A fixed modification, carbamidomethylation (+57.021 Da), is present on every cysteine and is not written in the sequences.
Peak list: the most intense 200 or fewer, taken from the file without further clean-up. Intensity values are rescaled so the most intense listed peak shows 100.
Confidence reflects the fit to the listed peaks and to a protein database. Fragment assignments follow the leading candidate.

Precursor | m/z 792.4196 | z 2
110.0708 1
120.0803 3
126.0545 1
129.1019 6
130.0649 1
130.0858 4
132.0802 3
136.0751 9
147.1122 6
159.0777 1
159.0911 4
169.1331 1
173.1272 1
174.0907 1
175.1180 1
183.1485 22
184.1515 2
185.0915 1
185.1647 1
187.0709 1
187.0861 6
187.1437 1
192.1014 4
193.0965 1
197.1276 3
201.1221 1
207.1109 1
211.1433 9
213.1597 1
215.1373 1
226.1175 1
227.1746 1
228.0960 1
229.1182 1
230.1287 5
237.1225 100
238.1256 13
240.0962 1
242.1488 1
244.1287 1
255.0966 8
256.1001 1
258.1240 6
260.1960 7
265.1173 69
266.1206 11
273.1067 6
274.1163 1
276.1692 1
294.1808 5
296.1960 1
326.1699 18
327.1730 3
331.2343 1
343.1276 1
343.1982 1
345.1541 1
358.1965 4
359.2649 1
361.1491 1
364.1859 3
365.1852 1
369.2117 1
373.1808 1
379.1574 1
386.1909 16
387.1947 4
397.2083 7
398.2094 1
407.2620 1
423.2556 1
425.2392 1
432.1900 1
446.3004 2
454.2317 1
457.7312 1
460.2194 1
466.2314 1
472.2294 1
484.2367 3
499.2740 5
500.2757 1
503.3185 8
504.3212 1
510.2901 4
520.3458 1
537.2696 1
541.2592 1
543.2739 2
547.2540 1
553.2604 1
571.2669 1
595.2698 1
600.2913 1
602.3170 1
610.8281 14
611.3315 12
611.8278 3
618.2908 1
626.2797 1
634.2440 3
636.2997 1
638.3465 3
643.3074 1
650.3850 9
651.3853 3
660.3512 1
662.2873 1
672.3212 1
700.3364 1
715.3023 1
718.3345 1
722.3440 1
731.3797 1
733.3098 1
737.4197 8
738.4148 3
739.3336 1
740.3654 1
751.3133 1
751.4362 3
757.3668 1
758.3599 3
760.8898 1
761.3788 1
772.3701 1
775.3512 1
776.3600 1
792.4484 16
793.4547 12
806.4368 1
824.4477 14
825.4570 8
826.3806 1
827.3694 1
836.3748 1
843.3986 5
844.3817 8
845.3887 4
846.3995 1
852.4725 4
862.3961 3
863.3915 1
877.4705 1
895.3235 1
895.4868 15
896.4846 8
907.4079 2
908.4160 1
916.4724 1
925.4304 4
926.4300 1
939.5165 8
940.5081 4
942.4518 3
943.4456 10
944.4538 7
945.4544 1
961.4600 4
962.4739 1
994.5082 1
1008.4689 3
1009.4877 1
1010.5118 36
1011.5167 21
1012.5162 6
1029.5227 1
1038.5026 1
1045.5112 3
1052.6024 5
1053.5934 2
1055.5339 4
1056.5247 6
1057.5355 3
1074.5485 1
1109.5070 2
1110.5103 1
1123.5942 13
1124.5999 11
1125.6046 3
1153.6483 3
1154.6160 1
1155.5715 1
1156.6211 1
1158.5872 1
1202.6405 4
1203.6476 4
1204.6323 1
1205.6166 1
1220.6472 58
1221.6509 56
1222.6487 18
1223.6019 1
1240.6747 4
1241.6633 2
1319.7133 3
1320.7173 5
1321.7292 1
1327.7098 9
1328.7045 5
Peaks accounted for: y1+ +K (147.1122) | y2+ +L (260.1960) | y3+ +V (359.2649) | y4+ +S (446.3004) | y5+ +G (503.3185) | y6+ +F (650.3850) | y7+ +S (737.4197) | y7++ (369.2117) | y8+ +S (824.4477) | y9+ +A (895.4868) | y10+ +D (1010.5118) | y11+ +L (1123.5942) | y12+ +P (1220.6472) | y12++ (610.8281) | y13+ +V (1319.7133) | b2+ +TY (265.1173) | b3+ +V (364.1859) | y1-H2O+ (129.1019) | y1-NH3+ (130.0858) | y8-H2O+ (806.4368) | y9-H2O+ (877.4705) | y12-H2O+ (1202.6405) | y12-NH3++ (602.3170) | a2+ (237.1225) | internal-AS (159.0777) | internal-VP-CO (169.1331) | internal-PL-CO (183.1485) | internal-VL-CO (185.1647) | internal-DA (187.0709) | internal-VP (197.1276) | internal-LD-CO (201.1221) | internal-PL (211.1433) | internal-VL (213.1597) | internal-GSV-H2O (226.1175) | internal-LD (229.1182) | internal-GSV (244.1287) | internal-PLD (326.1699) | internal-SSFG (379.1574) | internal-PLDA (397.2083) | internal-VPLD (425.2392) | internal-PLDAS (484.2367) | internal-PLDASS (571.2669) | imm. F (120.0803) | imm. Y (136.0751) | internal-PL-CO M+1 (184.1515) | a2+ M+1 (238.1256) | b2+ M+1 (266.1206) | internal-PLD M+1 (327.1730) | internal-PLDA M+1 (398.2094) | y5+ M+1 (504.3212) | y12++ M+1 (611.3315) | y12++ M+2 (611.8278) | y6+ M+1 (651.3853) | y8+ M+1 (825.4570) | y9+ M+1 (896.4846) | y10+ M+1 (1011.5167) | y10+ M+2 (1012.5162) | y11+ M+1 (1124.5999) | y11+ M+2 (1125.6046) | y12-H2O+ M+1 (1203.6476) | y12+ M+1 (1221.6509) | y12+ M+2 (1222.6487) | y13+ M+1 (1320.7173) | y13+ M+2 (1321.7292)
Putative peptide: TYVPLDASSFGSVLK (0.99)
Mods: none
Explained intensity: 67%
Measured neutral mass: 1582.825 Da
Order not fixed by the main ion series: T1-Y2

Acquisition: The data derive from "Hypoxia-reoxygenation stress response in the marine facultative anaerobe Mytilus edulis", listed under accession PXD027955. The sample material stems from Mytilus edulis. Sample conditions: material: digestive gland mitochondria; extract: phosphoprotein enrichment; treatment: normoxic control. Protease used: trypsin. The data come from Q Exactive.